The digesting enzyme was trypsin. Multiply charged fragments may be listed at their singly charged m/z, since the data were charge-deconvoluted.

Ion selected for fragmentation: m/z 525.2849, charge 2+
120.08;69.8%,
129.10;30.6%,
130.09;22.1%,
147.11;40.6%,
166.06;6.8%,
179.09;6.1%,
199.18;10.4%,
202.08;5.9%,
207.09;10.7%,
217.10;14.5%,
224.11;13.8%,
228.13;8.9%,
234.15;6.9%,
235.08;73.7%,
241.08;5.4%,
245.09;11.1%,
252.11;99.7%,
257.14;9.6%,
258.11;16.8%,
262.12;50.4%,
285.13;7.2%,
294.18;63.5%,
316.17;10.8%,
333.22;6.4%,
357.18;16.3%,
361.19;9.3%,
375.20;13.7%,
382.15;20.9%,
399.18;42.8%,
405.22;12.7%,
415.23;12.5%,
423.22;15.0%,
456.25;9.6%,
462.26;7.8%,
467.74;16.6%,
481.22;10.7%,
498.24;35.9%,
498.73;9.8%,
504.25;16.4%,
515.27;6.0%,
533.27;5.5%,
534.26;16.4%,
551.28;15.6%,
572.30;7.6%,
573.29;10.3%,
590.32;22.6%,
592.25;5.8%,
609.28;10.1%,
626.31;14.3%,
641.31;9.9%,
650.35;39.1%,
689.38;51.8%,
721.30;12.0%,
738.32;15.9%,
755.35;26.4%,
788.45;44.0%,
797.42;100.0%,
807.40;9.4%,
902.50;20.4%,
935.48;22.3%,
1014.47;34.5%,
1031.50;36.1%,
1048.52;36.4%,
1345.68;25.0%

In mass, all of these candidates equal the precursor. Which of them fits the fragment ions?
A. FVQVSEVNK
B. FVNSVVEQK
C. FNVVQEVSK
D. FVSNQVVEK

C - FNVVQEVSK. Looking at matched b and y ions, we get 3 for A, 4 for B, 10 for C and 2 for D.

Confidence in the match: confident
Annotated peaks: imm(F) 120.08 | y1-18 129.10 | y1-17 130.09 | y1 147.11 | y2 234.15 | b2-17 245.09 | b2 262.12 | y3 333.22 | internal VQE 357.18 | b3 361.19 | internal VVQE 456.25 | y4 462.26 | y5-18 572.30 | y5-17 573.29 | y5 590.32 | y6 689.38 | y7 788.45 | y8 902.50